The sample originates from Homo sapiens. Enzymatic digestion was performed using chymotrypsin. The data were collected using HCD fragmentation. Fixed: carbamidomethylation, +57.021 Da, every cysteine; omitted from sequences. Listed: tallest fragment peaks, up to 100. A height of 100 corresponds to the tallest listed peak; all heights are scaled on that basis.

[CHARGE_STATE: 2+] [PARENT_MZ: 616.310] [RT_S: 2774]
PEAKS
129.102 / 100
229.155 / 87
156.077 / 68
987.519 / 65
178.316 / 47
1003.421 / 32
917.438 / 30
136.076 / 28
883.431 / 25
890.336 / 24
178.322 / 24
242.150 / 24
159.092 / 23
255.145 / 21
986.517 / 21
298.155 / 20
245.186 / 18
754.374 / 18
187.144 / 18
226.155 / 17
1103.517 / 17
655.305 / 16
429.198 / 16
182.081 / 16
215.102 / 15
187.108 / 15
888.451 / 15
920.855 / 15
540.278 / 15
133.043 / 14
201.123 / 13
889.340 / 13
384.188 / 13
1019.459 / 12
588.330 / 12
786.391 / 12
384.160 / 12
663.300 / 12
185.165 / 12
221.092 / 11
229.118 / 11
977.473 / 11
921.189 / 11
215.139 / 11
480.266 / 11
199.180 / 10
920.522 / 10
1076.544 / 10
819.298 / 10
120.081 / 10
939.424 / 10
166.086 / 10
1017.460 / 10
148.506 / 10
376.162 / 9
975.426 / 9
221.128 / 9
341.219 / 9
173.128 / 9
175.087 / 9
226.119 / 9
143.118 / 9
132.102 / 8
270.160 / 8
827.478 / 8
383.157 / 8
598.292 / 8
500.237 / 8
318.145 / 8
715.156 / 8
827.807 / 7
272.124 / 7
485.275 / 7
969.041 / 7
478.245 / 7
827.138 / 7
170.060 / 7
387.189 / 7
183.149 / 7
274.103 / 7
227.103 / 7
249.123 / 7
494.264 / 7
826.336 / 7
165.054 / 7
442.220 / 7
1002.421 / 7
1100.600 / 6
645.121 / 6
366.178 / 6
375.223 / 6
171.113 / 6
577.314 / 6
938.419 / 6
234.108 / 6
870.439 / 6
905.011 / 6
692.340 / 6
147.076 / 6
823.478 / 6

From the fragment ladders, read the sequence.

At charge 2+, a precursor m/z of 616.310 gives a neutral mass of 1230.605 Da.

The y series goes from the C-terminus, and its starting value is water plus a proton (19.018):
y1 156.077: +137.059 = H
y2 255.145: +99.068 = V
y3 384.188: +129.043 = E
y 540.278: +156.090 = a mass that would fit R, or G + V
y 655.305: +115.027 = D
y 754.374: +99.069 = V
y 917.438: +163.064 = Y
y 1103.517: +186.079 = W
From the last y ion to the intact peptide (MH+): 128.10 = K

The b ions, taken from the N-terminus, build up from a proton (1.007):
b 478.245: +477.238 = a gap, left open
b 577.314: +99.069 = V
b 692.340: +115.026 = D
b 977.473: +285.133 = a mass that would fit E + R, or V + W
b 1076.544: +99.071 = V
Gap from the last b ion to MH+ - H2O: 137.06 = H

These singly charged ions give only part of the sequence: KWYVD[156.090 Da]EVH.

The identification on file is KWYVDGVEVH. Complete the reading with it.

GV weighs 156.090, for the gap of 156.090.
Calculated mass 1230.603 Da; observed 1230.605 Da.

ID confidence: 99%
Peak labels: Y immonium (136.076), y1 (156.077), W immonium (159.092), y2 (255.145), int VDG (272.124), b2-NH3 (298.155), y3-H2O (366.178), y3 (384.188), b3 (478.245), y5 (540.278), b4 (577.314), y6 (655.305), b5 (692.340), y7 (754.374), y8 (917.438), b8 (977.473), b9 (1076.544), y9 (1103.517)